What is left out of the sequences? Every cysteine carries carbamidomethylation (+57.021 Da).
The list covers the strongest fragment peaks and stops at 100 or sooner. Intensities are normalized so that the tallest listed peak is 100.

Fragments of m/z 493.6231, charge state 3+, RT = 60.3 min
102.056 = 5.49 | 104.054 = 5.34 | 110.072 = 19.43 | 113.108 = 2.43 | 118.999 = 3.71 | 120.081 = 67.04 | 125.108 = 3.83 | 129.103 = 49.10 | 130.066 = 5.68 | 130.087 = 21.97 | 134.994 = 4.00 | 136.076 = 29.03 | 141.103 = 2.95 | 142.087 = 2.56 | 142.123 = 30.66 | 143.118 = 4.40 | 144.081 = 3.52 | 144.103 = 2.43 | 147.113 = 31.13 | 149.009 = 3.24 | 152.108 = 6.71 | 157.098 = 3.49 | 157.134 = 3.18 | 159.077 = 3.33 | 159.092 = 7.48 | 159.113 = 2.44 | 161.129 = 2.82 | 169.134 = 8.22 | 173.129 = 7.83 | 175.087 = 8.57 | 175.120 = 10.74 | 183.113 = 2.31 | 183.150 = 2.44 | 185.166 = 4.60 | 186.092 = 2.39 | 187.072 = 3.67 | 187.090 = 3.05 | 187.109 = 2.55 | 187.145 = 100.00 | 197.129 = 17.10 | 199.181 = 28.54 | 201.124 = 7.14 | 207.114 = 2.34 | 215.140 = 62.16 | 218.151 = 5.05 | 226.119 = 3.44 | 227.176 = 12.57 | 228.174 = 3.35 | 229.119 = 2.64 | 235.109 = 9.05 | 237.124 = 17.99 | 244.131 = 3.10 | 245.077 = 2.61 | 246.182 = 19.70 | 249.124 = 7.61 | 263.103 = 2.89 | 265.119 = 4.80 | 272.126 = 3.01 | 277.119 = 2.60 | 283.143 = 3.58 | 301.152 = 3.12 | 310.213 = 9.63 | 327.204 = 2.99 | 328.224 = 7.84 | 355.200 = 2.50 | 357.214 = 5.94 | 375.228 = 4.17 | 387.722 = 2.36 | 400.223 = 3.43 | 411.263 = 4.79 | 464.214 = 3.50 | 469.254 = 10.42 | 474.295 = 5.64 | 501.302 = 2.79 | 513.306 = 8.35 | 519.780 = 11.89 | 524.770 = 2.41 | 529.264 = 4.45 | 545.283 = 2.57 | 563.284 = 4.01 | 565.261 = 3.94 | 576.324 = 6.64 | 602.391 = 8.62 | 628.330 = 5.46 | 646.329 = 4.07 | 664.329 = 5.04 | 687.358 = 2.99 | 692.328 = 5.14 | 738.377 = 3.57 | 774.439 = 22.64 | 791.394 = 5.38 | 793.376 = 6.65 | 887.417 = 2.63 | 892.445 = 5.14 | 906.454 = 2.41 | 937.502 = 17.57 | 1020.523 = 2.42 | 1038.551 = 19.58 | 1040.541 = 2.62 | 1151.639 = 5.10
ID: ITLLTYGDKVEVK (0.99)
PTMs: none
Calculated mass: 1477.8392 Da
Mass error: +5.6 ppm
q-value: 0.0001
Organism: Kuenenia stuttgartiensis
Observed mass: 1477.847 Da
Residues the ladder does not order: I1-T2, G7-D8
Identified fragments: 102.056 = imm. E; 129.103 = y1-H2O; 130.087 = y1-NH3; 136.076 = imm. Y; 147.113 = y1; 187.145 = a2; 197.129 = b2-H2O; 199.181 = internal-LL-CO; 201.124 = internal-VE-CO; 215.140 = b2; 227.176 = internal-LL; 228.174 = y2-H2O; 229.119 = internal-VE; 237.124 = internal-TY-CO; 244.131 = internal-DK; 246.182 = y2; 265.119 = internal-TY; 301.152 = internal-GDK; 310.213 = b3-H2O; 328.224 = b3; 357.214 = y3-H2O; 375.228 = y3; 387.722 = y7²⁺; 400.223 = internal-GDKV; 464.214 = internal-YGDK; 469.254 = y8²⁺; 474.295 = y4; 519.780 = y9²⁺; 576.324 = y10²⁺; 602.391 = y5; 774.439 = y7; 937.502 = y8; 1038.551 = y9; 1151.639 = y10

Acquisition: The study's record names Candidatus Kuenenia stuttgartensis and Candidatus Brocadia sapporoensis. Bead-beating lysis, TCA precipitation, reduction/alkylation, trypsin digestion, HLB desalting, optional ZIC glycopeptide enrichment or in-gel digestion; nanoLC C18 on Q Exactive Plus, DDA top10 (MS2 17K or 140K resolution). Experimental condition: material: enrichment culture biomass. enzyme=trypsin. The fragments were produced by HCD.